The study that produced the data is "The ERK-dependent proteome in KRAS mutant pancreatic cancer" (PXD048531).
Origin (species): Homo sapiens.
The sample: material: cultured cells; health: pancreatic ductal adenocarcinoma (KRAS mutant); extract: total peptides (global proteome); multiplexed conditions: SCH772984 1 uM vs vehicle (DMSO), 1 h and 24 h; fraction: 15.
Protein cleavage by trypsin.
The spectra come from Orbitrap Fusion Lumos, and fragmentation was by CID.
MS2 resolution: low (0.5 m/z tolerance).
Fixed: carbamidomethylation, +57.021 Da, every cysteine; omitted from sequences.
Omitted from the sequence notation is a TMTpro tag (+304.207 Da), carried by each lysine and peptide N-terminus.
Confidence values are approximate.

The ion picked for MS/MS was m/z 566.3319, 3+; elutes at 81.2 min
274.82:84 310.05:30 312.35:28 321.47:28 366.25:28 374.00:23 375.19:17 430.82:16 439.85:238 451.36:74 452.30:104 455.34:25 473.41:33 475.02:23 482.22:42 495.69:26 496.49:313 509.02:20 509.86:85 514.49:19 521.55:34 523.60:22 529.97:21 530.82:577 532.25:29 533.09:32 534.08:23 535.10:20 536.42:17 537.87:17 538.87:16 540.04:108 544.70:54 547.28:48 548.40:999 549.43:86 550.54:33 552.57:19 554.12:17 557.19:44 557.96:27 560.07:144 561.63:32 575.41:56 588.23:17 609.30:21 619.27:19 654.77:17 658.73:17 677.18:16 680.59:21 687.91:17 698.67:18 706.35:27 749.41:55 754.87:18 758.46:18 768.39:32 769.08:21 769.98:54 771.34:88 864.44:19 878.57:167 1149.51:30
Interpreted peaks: y1 at 451.36, y2 at 548.40, y2^2 at 274.82, y4 at 706.35, y6^2 at 475.02, b1 at 452.30, b4 at 749.41, b5 at 878.57, b5^2 at 439.85, b6^2 at 496.49, b7^2 at 540.04, b8 at 1149.51
ID: M(ox)PSLEISAPK (confident)
PTMs: oxidation on M1; Elemental formula: C63[13C]14H131N13[15N]4O22S; Theoretical neutral mass: 1695.9726 Da; Error: +0.7 ppm; Cleavages seen: 7 of 9; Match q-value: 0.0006; Order not fixed by the main ion series: P2-L4